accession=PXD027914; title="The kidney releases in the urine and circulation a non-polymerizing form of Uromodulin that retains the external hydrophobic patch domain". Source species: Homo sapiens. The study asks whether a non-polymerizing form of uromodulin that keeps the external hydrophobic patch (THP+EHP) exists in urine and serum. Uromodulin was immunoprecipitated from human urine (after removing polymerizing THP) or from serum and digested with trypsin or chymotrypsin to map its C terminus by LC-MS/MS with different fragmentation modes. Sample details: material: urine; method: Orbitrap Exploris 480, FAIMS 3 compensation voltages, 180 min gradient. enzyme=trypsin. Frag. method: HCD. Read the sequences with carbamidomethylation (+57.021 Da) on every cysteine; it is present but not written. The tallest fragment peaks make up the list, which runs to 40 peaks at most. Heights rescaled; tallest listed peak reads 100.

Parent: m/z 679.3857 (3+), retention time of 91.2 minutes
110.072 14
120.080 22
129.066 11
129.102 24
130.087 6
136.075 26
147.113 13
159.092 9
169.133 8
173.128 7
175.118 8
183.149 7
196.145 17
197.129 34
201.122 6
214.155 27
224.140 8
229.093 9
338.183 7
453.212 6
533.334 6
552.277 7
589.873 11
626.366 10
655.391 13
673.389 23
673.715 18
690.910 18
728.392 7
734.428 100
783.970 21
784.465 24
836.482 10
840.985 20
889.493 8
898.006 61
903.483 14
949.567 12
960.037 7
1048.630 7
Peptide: QINNVSAMLVLARPVTGPR [very strong, 99%]
Modifications: none
Molecular formula: C88H154N28O25S
Calculated mass: 2035.1361 Da
Mass error: -0.4 ppm
Intensity explained: 73%
Backbone bonds with an ion: 10 of 18
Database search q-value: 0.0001
Protein: EGF-containing fibulin-like extracellular matrix protein 2 (EFEMP2, O95967)
Species: Homo sapiens
Observed mass: 2035.135 Da
Annotated peaks: 175.118 -> y1, 626.366 -> y6, 533.334 -> y10 2+, 589.873 -> y11 2+, 655.391 -> y12 2+, 690.910 -> y13 2+, 734.428 -> y14 2+, 783.970 -> y15 2+, 840.985 -> y16 2+, 898.006 -> y17 2+, 836.482 -> y8-NH3, 949.567 -> y9-NH3, 1048.630 -> y10-NH3, 889.493 -> y17-NH3 2+, 224.140 -> b2-H2O, 338.183 -> b3-H2O, 453.212 -> b4-NH3, 552.277 -> b5-NH3, 214.155 -> a2, 673.389 -> parent-H2O 3+, 673.715 -> parent-NH3 3+, 169.133 -> int(PV-CO), 173.128 -> int(VT-CO), 197.129 -> int(PV), 201.122 -> int(VT), 229.093 -> int(NN), 784.465 -> y15 2+ M+1